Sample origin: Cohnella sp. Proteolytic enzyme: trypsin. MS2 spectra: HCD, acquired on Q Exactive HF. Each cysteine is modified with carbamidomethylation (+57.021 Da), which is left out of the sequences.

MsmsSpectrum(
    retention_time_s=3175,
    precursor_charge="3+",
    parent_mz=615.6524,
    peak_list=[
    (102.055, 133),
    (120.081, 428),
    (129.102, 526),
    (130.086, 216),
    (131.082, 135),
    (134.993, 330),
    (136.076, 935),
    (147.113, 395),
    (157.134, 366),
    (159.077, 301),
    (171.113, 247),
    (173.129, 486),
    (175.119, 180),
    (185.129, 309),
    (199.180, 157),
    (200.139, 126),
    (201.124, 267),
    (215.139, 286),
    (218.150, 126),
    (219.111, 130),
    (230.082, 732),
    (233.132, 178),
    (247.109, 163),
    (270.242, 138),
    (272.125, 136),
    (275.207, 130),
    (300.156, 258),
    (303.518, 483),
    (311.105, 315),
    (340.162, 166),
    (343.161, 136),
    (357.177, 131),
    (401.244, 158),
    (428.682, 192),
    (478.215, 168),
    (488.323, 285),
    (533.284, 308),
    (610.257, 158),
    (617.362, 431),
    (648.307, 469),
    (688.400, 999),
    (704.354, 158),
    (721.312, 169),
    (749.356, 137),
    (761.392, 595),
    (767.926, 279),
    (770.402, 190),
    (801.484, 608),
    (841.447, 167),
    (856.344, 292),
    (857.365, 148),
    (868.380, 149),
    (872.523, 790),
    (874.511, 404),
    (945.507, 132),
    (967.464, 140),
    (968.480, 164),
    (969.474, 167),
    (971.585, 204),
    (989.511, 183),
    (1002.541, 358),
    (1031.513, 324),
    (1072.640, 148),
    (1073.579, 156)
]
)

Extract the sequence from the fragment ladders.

Precursor: m/z 615.6524; charge: 3+; neutral mass: 1843.935 Da.

Beginning at water plus a proton (19.018), read the y ions from the C-terminus:
y1 147.113: +128.095 = K
y2 275.207: +128.094 = K
y 488.323: +213.116 = perhaps G + R, or N + V (order unknown)
y 617.362: +129.039 = E
y 688.400: +71.038 = A
y 801.484: +113.084 = L/I
y 872.523: +71.039 = A
y 971.585: +99.062 = V
y 1072.640: +101.055 = T
Subtract the last y ion from the whole peptide (MH+): 772.30 = an unread stretch

b ions read from the N-terminal end; the starting point is a proton (1.007):
b2 311.105: +310.098 = perhaps M(+15.99) + Y (order unknown)
b 610.257: +299.152 = perhaps L/I + W (order unknown)

Across the two ladders, b 610.257 to the complement of y 1072.640: 163.05 = Y

So far the sequence reads {310.098}{299.152}YTVALAE{213.116}KK, with masses in place of the unread parts. Leu and Ile weigh the same, so both are written L.

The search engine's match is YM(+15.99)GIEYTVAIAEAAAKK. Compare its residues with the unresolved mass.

YM(+15.99) accounts for the 310.098 gap (calc. 310.099).
GIE accounts for the 299.152 gap (calc. 299.148).
AAA accounts for the 213.116 gap (calc. 213.111).
Total: 1843.939 Da calculated, 1843.935 Da from the precursor.

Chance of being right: 99%
Peak identities: Imm-E 102.055, y_1-H2O 129.102, y_1-NH3 130.086, Imm-Y 136.076, y_1 147.113, b_2-CH4SO 247.109, internal-AEA 272.125, y_2 275.207, internal-GIE 300.156, b_2 311.105, internal-AEAA 343.161, y_8++ 401.244, y_5 488.323, b_5 610.257, y_6 617.362, y_7 688.400, y_15++ 767.926, y_8 801.484, y_16++ 841.447, b_7-H2O 856.344, y_9 872.523, y_10 971.585, y_11 1072.640